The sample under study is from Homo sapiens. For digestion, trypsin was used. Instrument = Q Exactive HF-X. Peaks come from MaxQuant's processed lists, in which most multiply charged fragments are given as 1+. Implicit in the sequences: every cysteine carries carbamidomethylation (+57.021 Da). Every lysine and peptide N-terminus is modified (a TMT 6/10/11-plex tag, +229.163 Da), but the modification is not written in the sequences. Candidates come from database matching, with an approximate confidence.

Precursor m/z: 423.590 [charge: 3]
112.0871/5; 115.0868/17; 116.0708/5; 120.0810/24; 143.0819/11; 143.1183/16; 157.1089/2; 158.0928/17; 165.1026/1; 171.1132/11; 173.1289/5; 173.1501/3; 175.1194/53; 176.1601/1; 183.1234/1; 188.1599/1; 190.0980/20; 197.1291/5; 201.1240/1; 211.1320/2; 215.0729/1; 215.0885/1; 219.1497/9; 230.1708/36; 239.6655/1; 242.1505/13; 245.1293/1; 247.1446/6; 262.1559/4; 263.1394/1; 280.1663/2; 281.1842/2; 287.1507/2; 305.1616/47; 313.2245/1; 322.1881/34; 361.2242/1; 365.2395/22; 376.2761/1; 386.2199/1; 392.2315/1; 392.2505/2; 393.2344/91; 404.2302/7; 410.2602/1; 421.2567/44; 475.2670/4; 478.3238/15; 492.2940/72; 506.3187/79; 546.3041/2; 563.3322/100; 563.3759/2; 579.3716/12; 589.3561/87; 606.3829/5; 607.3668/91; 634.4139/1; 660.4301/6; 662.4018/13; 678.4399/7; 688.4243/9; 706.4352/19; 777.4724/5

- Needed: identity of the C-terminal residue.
  Arginine, symbol R.

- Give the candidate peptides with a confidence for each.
  * YLTVAAVFR (0.99)

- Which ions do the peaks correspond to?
  y5 at 563.3322, b3 at 607.3668, b1 at 393.2344, b3-H2O at 589.3561, b2 at 506.3187, y4 at 492.2940, y1 at 175.1194, y2-NH3 at 305.1616, y3 at 421.2567, tag ion at 230.1708, y2 at 322.1881, imm. F at 120.0810, a1 at 365.2395, b4 at 706.4352, int AA-CO at 115.0868, y1-NH3 at 158.0928, int VA-CO at 143.1183, a2 at 478.3238, y6 at 662.4018, int VAA at 242.1505, a3 at 579.3716, int AA at 143.0819, int VA at 171.1132, b4-H2O at 688.4243, int VF-CO at 219.1497, y3-NH3 at 404.2302, a4 at 678.4399, int VF at 247.1446, b5 at 777.4724, int TV-CO at 173.1289, imm. R-NH3 at 112.0871, y4-NH3 at 475.2670, y3++ at 211.1320, y1-H2O at 157.1089, y5-NH3 at 546.3041, int TV at 201.1240

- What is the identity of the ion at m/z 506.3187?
  The ion b2 gives the peak at m/z 506.3187; it corresponds to the first 2 residues (YL), charge 1+.

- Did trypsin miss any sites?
  No site was missed.